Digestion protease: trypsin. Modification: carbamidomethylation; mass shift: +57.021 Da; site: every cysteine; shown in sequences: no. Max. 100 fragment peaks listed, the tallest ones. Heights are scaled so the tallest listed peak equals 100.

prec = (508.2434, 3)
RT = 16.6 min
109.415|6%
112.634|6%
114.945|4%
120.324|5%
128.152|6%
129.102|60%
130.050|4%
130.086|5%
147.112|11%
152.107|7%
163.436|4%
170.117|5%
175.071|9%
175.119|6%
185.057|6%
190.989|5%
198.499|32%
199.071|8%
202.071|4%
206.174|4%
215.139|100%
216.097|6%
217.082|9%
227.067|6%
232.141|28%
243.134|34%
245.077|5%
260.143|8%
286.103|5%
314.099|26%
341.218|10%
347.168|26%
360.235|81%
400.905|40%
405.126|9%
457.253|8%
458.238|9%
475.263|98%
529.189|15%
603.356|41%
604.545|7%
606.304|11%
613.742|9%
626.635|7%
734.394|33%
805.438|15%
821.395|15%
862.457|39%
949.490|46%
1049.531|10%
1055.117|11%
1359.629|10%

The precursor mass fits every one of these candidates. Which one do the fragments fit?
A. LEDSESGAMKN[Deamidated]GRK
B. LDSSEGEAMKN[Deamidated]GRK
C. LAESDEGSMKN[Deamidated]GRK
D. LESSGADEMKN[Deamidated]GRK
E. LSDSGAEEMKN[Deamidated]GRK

Best fit: A
b and y ion matches: 9 for A, 6 for B, 5 for C, 6 for D and 5 for E.

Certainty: 98%
Explained peaks: 129.10 [y1-H2O], 130.09 [y1-NH3], 147.11 [y1], 199.07 [int. SE-H2O], 215.14 [a2], 216.10 [int. SGA], 217.08 [int. SE], 227.07 [int. ED-H2O], 243.13 [b2], 245.08 [int. ED], 260.14 [int. MK], 360.24 [y3], 457.25 [y4-H2O], 458.24 [y4-NH3], 475.26 [y4], 603.36 [y5], 734.39 [y6], 805.44 [y7], 862.46 [y8], 949.49 [y9]